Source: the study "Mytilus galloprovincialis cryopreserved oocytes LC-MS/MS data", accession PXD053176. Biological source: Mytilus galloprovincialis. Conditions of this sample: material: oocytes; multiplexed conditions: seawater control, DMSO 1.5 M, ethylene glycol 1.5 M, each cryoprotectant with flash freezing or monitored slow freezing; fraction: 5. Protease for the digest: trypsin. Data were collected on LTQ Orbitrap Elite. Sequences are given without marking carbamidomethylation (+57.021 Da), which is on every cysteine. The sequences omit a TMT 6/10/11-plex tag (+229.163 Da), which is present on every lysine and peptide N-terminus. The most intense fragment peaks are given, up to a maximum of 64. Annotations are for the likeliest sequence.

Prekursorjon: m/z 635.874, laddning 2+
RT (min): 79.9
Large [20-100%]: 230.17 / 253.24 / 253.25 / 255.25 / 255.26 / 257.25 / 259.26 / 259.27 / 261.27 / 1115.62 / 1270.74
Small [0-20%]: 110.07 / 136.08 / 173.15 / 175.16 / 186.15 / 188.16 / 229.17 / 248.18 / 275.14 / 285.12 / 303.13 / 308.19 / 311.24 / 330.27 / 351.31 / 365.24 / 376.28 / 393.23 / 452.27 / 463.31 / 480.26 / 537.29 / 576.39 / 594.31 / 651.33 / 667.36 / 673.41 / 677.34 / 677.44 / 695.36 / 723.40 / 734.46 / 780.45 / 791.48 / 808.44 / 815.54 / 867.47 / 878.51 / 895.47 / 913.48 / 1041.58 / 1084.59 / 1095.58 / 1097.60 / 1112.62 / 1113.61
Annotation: y1 +K 376.28, y2 +S 463.31, y3 +L 576.39, y4 +T 677.44, y5 +G 734.46, y6 +G 791.48, y7 +S 878.51, b1 +Y 393.23, b2 +S 480.26, b3 +G 537.29, b4 +G 594.31, b5 +T 695.36, b6 +L 808.44, b7 +S 895.47, b5-18 677.34, a1 365.24, a2 452.27, a5 667.36, a6 780.45, a7 867.47, precursor 1270.74, imm. Y 136.08, intact tag 230.17
Best match: YSGGTLSK
How sure: 0.99
PTMs: only the fixed ones | Molecular formula: C51[13C]8H97N11[15N]2O17 | Explained intensity: 30% | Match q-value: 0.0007